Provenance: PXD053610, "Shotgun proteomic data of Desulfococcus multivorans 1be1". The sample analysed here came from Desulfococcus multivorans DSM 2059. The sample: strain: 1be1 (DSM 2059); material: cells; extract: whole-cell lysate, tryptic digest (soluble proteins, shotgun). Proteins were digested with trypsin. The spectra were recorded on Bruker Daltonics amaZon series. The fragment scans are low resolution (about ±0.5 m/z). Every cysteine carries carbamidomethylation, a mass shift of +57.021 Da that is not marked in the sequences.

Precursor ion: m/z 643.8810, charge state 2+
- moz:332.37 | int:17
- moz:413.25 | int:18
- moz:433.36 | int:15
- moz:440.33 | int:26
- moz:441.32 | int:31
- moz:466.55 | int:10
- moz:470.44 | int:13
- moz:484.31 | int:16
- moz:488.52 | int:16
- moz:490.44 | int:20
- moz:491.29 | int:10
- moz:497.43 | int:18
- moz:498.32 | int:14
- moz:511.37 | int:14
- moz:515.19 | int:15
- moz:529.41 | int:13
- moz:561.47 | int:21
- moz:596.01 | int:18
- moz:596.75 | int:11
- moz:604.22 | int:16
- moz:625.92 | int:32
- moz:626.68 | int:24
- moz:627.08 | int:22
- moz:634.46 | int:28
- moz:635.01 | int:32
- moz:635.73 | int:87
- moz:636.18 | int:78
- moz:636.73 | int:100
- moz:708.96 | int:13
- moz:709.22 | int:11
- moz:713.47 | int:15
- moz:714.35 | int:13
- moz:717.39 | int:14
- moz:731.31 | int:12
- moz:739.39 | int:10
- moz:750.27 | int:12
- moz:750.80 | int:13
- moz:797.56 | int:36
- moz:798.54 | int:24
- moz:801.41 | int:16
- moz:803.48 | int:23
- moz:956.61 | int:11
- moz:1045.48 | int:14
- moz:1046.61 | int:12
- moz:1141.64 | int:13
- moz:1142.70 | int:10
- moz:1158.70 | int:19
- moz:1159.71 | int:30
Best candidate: KLIEELAGTGQK, 99%
Calculated monoisotopic mass: 1285.7242 Da
Error: +18.1 ppm
Intensity explained: 23%
Backbone bonds with an ion: 7 of 11
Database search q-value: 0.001
Protein: Polyhydroxyalkanoate synthesis regulator phasin (dsmv_2004, S7TWW9)
Position in protein: 43-54
Taxon: Desulfococcus multivorans
Order not fixed by the main ion series: I3-E4, E5-L6, G10-K12
Assigned peaks: y3 332.37 | y4 433.36 | y5 490.44 | y6 561.47 | y8 803.48 | y10 1045.48 | y11 1158.70 | b4 484.31 | b7 797.56 | y11-NH3 1141.64 | precursor-H2O²⁺ 635.01 | y10 13C 1046.61 | y11-NH3 13C 1142.70